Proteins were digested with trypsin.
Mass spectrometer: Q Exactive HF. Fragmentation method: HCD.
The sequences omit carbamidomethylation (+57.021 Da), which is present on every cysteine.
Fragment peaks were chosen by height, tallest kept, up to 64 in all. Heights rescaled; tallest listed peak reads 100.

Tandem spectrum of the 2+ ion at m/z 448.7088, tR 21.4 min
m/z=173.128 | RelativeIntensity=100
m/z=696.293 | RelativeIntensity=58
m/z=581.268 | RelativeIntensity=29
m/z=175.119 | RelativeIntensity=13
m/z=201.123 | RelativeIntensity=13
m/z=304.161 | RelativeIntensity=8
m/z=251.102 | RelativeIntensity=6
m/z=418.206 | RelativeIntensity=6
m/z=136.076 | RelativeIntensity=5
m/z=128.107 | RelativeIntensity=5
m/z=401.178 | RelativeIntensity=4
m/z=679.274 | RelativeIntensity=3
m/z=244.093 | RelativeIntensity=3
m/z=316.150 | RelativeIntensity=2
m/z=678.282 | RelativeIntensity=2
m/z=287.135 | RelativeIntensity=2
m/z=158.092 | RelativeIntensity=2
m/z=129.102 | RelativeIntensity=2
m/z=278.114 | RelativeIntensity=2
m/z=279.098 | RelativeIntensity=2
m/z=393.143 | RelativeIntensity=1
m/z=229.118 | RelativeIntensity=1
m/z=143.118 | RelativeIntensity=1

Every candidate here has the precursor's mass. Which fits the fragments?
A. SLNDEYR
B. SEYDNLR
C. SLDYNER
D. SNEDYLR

SLDYNER, listed as C. The b and y ion matches total 3 for A, 1 for B, 7 for C and 1 for D.

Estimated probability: 99%
Explained peaks: 136.08 is imm Y, 158.09 is y1-NH3, 173.13 is a2, 175.12 is y1, 201.12 is b2, 229.12 is internal-LD, 244.09 is internal-NE, 251.10 is internal-DY-CO, 278.11 is internal-YN, 279.10 is internal-DY, 287.14 is y2-NH3, 304.16 is y2, 316.15 is b3, 393.14 is internal-DYN, 401.18 is y3-NH3, 418.21 is y3, 581.27 is y4, 678.28 is y5-H2O, 679.27 is y5-NH3, 696.29 is y5